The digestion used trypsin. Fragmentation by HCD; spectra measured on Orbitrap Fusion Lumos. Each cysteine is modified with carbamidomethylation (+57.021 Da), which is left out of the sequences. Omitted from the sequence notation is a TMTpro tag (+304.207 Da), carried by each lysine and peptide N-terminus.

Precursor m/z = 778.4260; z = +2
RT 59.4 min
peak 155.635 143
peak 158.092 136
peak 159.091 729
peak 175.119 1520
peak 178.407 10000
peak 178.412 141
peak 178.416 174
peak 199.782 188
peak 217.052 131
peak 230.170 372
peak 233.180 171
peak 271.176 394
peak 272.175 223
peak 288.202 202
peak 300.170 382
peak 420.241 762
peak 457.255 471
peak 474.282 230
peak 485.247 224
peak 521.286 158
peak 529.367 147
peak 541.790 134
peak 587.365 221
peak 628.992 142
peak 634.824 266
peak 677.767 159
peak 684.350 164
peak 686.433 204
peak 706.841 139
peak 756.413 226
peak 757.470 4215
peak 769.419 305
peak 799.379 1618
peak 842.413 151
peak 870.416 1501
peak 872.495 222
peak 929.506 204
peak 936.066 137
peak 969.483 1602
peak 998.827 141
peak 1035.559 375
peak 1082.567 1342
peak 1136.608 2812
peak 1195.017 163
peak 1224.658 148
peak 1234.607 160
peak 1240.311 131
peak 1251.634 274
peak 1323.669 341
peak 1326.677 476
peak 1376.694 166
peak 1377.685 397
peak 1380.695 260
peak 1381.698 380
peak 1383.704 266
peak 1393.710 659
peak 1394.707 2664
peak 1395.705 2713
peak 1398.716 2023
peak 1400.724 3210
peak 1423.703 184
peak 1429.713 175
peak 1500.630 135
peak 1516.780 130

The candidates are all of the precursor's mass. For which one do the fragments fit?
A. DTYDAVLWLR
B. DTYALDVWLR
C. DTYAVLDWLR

Choose A, DTYDAVLWLR.

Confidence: 99%
Annotation: 158.092 is y1-NH3 | 159.091 is imm. W | 175.119 is y1 | 271.176 is y2-NH3 | 288.202 is y2 | 420.241 is b1 | 457.255 is y3-NH3 | 474.282 is y3 | 521.286 is b2 | 587.365 is y4 | 684.350 is b3 | 686.433 is y5 | 757.470 is y6 | 769.419 is precursor-H2O++ | 799.379 is b4 | 870.416 is b5 | 872.495 is y7 | 969.483 is b6 | 1035.559 is y8 | 1082.567 is b7 | 1136.608 is y9